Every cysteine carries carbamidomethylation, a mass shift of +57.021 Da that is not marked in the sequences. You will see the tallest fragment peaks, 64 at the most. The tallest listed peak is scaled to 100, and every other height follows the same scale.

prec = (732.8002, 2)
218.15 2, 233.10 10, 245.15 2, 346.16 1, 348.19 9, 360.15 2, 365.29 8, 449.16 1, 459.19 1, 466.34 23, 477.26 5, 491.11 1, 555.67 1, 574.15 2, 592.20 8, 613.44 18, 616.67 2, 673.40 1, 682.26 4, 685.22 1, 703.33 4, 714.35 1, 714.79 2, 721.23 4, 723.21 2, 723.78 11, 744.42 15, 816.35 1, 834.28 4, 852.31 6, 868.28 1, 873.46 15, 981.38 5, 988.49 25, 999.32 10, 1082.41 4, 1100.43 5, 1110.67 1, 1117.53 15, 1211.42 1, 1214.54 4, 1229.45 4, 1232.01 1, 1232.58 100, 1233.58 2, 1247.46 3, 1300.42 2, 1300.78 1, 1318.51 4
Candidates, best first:
- TMDEDEMFTFAK: 99%
Error: -6.2 ppm | Explained intensity: 93% | Cleavages seen: 11 of 11 | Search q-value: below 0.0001 | Neutral mass: 1463.586 Da
Peak annotations: 218.15: y2 | 233.10: b2 | 348.19: b3 | 365.29: y3 | 459.19: b4-H2O | 466.34: y4 | 477.26: b4 | 574.15: b5-H2O | 592.20: b5 | 613.44: y5 | 616.67: y10++ | 682.26: y11++ | 703.33: b6-H2O | 721.23: b6 | 723.78: prec-H2O++ | 744.42: y6 | 834.28: b7-H2O | 852.31: b7 | 873.46: y7 | 981.38: b8-H2O | 988.49: y8 | 999.32: b8 | 1082.41: b9-H2O | 1100.43: b9 | 1117.53: y9 | 1214.54: y10-H2O | 1229.45: b10-H2O | 1232.58: y10 | 1233.58: y10 M+1 | 1247.46: b10 | 1318.51: b11

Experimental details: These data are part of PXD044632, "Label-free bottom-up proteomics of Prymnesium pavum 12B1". The sample originates from Prymnesium parvum. Digestion: trypsin. Spectra were acquired by CID fragmentation; the instrument was Orbitrap Fusion. Fragment m/z values are accurate only to about 0.5.